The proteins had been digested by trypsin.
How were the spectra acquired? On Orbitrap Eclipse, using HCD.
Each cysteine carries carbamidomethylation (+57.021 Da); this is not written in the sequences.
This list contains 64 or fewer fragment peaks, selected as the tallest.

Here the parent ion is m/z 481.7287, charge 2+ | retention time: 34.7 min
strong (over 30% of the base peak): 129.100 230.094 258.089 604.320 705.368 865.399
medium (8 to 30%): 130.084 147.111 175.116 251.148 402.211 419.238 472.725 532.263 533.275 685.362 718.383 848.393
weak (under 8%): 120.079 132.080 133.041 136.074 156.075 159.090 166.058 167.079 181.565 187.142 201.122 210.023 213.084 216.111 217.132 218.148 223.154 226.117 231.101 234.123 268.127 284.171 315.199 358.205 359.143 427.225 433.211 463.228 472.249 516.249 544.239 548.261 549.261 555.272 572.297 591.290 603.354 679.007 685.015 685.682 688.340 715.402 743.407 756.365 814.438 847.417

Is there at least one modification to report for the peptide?
No, there is none to report.

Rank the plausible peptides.
PCTANPFR (confidence 0.99)

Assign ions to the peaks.
m/z 120.079: F immonium
m/z 133.041: C(cam) immonium
m/z 175.116: y1
m/z 230.094: a2
m/z 258.089: b2
m/z 359.143: b3
m/z 402.211: y3-17
m/z 419.238: y3
m/z 433.211: y7^2
m/z 472.725: parent-18^2
m/z 516.249: y4-17
m/z 533.275: y4
m/z 604.320: y5
m/z 688.340: y6-17
m/z 705.368: y6
m/z 865.399: y7

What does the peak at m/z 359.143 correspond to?
m/z 359.143 represents b3, namely the first 3 residues (PCT), charge 1+.

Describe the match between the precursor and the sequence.
By calculation the m/z is 481.7293, which means an error of -1.2 ppm.